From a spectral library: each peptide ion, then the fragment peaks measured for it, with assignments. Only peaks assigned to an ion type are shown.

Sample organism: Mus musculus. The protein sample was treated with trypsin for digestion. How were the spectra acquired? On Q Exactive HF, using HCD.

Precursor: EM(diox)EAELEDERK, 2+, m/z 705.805
129.10,28.5 [y1-H2O+]
130.09,13.8 [y1-NH3+]
147.11,14.0 [y1+]
183.08,6.4 [internal-EA-H2O]
201.09,22.6 [internal-EA]
265.09,18.7 [a2+]
275.07,100.0 [b2-H2O+]
293.08,35.5 [b2+]
303.21,21.1 [y2+]
312.12,8.5 [internal-EAE-H2O]
330.13,7.0 [internal-EAE]
364.12,8.1 [internal-M(diox)EA]
404.11,59.6 [b3-H2O+]
422.12,20.5 [b3+]
432.26,59.4 [y3+]
475.15,39.9 [b4-H2O+]
493.16,11.4 [b4+]
495.25,6.4 [y8++]
495.75,6.6 [y8++ 13C]
547.28,33.7 [y4+]
559.77,6.7 [y9++]
604.20,11.5 [b5-H2O+]
622.20,10.4 [b5+]
641.29,12.6 [y10++]
658.32,7.9 [y5-H2O+]
676.33,63.7 [y5+]
696.80,79.7 [prec-H2O++]
789.41,80.2 [y6+]
900.45,13.3 [y7-H2O+]
918.45,65.7 [y7+]
989.49,51.9 [y8+]
1100.52,9.0 [y9-H2O+]
1118.53,37.4 [y9+]
Probability correct: 0.90